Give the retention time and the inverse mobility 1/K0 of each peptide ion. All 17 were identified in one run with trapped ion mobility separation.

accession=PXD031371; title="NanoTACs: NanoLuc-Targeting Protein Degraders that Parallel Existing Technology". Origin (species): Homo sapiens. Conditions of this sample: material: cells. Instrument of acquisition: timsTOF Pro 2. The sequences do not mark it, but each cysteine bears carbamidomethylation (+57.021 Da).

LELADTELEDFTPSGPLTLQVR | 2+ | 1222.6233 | 107.2 min | 1.323
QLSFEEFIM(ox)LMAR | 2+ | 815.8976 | 113.3 min | 1.050
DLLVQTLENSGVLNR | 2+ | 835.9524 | 102.1 min | 1.049
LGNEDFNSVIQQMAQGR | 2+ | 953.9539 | 96.2 min | 1.074
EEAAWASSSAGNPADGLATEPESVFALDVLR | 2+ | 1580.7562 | 110.2 min | 1.438
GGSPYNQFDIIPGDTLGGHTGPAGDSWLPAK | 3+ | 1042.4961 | 99.8 min | 1.005
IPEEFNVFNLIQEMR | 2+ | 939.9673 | 114.4 min | 1.092
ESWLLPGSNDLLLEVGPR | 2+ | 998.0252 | 108.9 min | 1.166
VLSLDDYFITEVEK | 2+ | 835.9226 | 103.0 min | 1.061
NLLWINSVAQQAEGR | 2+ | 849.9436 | 94.1 min | 1.056
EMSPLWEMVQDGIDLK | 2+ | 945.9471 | 111.6 min | 1.107
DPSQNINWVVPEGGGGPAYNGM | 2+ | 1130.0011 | 101.4 min | 1.162
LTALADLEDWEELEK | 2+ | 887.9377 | 104.2 min | 1.090
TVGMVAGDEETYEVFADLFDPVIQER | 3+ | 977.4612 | 117.1 min | 1.101
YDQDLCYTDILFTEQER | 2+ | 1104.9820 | 98.1 min | 1.197
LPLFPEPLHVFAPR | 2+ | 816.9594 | 100.2 min | 1.037
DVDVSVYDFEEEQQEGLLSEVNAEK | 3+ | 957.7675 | 105.2 min | 0.991